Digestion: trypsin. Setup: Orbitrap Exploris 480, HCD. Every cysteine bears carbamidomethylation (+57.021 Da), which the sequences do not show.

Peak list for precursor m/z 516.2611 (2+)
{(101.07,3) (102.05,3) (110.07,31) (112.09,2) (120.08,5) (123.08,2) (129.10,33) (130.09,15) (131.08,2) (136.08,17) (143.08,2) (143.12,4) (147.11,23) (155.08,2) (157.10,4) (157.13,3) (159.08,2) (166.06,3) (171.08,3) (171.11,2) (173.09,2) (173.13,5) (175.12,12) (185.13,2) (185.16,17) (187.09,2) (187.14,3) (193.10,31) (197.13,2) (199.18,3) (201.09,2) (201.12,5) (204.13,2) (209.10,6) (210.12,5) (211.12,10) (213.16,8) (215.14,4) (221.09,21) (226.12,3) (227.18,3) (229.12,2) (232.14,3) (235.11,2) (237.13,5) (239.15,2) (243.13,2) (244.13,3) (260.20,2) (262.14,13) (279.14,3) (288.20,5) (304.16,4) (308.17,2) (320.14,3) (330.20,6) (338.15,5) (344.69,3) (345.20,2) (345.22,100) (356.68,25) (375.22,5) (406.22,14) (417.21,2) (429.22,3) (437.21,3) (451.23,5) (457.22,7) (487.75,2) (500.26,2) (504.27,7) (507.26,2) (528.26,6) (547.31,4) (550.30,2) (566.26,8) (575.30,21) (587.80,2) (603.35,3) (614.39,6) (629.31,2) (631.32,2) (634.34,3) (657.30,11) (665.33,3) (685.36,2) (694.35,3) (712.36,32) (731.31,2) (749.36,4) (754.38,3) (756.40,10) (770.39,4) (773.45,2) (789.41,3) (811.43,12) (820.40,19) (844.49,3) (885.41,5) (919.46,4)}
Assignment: GYVHAEIDK (prob. 99%)
Modifications: none | Theoretical neutral mass: 1030.5084 Da | Precursor error: -0.7 ppm | Intensity explained: 54% | Neutral mass: 1030.508 Da | Specificity: one end was not made by the enzyme | Residues the ladder does not order: none
Annotated peaks: 129.10 y1-18, 712.36 y6, 110.07 H immonium, 193.10 a2, 356.68 y6^2, 147.11 y1, 575.30 y5, 221.09 b2, 136.08 Y immonium, 130.09 y1-17, 406.22 y7^2, 262.14 y2, 811.43 y7, 657.30 b6, 457.22 b4, 504.27 y4, 209.10 int. HA, 528.26 b5, 375.22 y3, 885.41 b8, 237.13 int. VH, 338.15 int. HAE, 201.12 int. ID-28, 451.23 int. HAEI, 215.14 int. EI-28, 770.39 b7, 694.35 y6-18, 437.21 int. VHAE, 429.22 a4, 102.05 E immonium, 320.14 int. HAE-18, 244.13 y2-18, 243.13 int. EI, 500.26 a5, 201.09 int. AE, 629.31 a6, 308.17 int. VHA, 173.09 int. AE-28, 229.12 int. ID, 487.75 y8^2, 507.26 p-18^2